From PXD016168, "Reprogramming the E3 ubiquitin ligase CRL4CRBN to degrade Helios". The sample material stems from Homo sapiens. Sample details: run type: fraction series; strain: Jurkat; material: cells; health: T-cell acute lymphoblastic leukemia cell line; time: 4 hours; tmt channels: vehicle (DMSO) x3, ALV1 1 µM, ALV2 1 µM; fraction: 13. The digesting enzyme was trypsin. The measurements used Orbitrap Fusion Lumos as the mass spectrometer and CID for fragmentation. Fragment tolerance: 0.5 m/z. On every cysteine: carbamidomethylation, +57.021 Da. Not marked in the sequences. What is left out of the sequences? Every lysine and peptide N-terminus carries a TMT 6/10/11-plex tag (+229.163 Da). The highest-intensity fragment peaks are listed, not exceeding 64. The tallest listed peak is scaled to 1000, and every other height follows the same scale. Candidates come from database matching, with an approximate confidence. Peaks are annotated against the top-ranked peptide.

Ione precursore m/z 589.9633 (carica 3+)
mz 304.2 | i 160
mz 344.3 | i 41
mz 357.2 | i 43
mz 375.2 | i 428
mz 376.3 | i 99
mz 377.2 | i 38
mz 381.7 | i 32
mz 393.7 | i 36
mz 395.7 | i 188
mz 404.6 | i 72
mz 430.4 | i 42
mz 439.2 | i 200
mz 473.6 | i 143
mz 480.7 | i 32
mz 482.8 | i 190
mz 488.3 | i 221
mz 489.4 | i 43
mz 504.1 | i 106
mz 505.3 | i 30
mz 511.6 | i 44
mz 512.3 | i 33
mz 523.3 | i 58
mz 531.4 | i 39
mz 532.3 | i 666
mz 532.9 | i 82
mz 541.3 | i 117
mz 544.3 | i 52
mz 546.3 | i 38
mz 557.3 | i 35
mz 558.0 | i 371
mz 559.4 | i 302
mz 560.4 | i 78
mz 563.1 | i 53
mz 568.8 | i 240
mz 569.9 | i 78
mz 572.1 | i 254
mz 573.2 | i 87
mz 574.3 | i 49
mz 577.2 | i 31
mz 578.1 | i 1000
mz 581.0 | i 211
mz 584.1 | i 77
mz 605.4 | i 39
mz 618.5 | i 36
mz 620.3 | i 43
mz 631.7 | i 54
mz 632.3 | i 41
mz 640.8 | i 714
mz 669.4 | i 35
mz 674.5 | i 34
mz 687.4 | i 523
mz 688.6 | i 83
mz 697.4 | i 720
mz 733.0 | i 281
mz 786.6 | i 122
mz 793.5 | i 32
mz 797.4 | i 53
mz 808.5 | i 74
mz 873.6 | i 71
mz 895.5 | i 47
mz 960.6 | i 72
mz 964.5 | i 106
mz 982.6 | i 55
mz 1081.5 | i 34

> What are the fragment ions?
y2 +ER at 304.2, y3 +A at 375.2, y4 +L at 488.3, y5 +A at 559.4, y6 +Q at 687.4, y6 2+ at 344.3, y7 +V at 786.6, y8 +S at 873.6, y9 +S at 960.6, y9 2+ at 480.7, y10 2+ +T at 531.4, b3 +DQM(+15.99) at 620.3, b5 +ST at 808.5, b6 +S at 895.5, b7 +S at 982.6, b8 +V at 1081.5, b9 2+ +Q at 605.4, b10 2+ +A at 640.8, b11 2+ +L at 697.4, b12 2+ +A at 733.0, b13 2+ +E at 797.4, y3-H2O at 357.2, b7-H2O at 964.5, b7-H2O 2+ at 482.8, b8-H2O 2+ at 532.3, b8 2+ or y5-H2O at 541.3, y3 iso1 at 376.3, y4 iso1 at 489.4, y5 iso1 at 560.4, y6 iso1 at 688.6

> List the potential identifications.
DQM(+15.99)STSSVQALAER (prob. 99%)